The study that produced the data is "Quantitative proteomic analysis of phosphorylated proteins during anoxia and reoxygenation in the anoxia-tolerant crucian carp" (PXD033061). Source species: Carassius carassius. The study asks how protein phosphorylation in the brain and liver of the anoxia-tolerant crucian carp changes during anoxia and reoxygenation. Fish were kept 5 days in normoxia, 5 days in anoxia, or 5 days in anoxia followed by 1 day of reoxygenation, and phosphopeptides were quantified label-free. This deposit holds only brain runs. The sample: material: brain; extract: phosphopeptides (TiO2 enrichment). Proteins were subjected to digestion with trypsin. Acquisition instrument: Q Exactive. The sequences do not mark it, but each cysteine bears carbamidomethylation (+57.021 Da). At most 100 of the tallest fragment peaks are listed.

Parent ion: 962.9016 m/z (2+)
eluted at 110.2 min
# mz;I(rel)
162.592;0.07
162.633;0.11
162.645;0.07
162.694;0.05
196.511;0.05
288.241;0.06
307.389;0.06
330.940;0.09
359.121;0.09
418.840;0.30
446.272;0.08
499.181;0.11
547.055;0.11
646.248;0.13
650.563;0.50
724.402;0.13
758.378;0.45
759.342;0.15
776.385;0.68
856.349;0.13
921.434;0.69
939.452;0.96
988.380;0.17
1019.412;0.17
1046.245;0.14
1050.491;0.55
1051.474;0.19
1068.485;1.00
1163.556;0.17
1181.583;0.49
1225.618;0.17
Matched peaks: y(4) 446.272, b(6)-H3PO4 499.181, b(7)-H3PO4 646.248, y(8)-H2O 758.378, b(8)-H3PO4 759.342, y(8) 776.385, y(9)-H2O 921.434, y(9) 939.452, y(10)-H2O 1050.491, y(10)-NH3 1051.474, y(10) 1068.485, y(11)-H2O 1163.556, y(11) 1181.583
Rank 1: AAGS(ph)DDFLEYGGSEGTLR
Assignment confidence: 60%
Runners-up: AAGSDDFLEYGGS(ph)EGTLR, probability 25%
The site of the modification is ambiguous.
Observed mass: 1923.789 Da